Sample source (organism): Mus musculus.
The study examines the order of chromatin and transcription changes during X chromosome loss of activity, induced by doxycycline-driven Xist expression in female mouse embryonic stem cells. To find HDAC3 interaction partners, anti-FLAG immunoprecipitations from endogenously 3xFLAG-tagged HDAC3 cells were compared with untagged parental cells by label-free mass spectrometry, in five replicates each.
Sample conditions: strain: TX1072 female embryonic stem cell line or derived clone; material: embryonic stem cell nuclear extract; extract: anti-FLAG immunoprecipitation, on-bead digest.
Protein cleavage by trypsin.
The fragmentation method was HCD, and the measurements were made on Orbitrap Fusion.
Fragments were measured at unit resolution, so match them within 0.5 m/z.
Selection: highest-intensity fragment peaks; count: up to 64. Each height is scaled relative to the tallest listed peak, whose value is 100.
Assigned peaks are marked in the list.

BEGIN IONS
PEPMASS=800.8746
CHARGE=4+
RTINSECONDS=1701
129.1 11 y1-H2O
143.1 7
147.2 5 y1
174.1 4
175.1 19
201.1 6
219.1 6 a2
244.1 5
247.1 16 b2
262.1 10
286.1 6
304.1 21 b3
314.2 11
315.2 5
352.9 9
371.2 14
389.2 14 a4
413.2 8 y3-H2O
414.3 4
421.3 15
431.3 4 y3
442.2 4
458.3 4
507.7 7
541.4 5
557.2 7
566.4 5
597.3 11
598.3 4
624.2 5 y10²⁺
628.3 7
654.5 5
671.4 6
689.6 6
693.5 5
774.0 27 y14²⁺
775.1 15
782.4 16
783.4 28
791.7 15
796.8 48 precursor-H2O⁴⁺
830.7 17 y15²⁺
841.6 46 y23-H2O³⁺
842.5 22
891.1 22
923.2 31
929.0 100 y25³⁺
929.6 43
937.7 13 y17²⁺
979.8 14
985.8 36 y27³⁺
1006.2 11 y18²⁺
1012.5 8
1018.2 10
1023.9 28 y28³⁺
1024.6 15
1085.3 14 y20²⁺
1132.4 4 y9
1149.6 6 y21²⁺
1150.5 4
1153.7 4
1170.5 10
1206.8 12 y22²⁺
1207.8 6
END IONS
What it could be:
#1 MDGIDEQNESAHTLLGGGKDNEVTEEQRK (prob. 0.99)
Monoisotopic mass: 3199.4688 Da
Matched intensity: 50%
Backbone bonds with an ion: 15 of 28
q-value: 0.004
Neutral mass: 3199.469 Da
Order taken from the database: D5-Q7, S10-A11, T13-L14, G16-K19, N21-E26, Q27-R28